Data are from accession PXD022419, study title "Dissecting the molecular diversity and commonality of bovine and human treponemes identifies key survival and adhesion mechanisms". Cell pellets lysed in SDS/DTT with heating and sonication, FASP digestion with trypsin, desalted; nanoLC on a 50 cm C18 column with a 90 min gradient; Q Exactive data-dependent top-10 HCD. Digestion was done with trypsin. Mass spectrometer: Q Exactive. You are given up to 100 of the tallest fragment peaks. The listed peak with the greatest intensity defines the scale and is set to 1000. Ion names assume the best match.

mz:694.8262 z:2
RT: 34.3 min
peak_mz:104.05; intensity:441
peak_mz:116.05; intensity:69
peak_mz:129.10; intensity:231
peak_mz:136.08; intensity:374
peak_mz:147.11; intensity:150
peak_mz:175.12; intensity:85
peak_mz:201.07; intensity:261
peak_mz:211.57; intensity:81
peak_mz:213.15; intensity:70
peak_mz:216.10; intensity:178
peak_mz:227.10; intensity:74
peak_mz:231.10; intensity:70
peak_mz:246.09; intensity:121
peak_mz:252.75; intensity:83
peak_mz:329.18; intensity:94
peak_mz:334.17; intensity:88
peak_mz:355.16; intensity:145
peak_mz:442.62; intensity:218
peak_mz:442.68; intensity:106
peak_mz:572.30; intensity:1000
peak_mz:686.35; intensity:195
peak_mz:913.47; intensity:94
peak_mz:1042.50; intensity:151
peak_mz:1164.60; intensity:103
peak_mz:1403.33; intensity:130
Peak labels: {"imm. M": 104.05, "y(1)-18": 129.10, "y(1)": 147.11, "int NT": 216.10, "int PE": 227.10, "int TE": 231.10, "b(2)": 246.09, "y(3)-17": 329.18, "int PEQ": 355.16, "y(5)": 572.30, "y(6)": 686.35, "y(8)": 913.47}
Putative IDs:
- MNTENLNPEQAK (prob. 99%)
Error: -1.7 ppm
Cleavages seen: 5 of 11
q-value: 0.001
Stretches of unproven order: M1-N2, T3-E4, N5-L6, P8-A11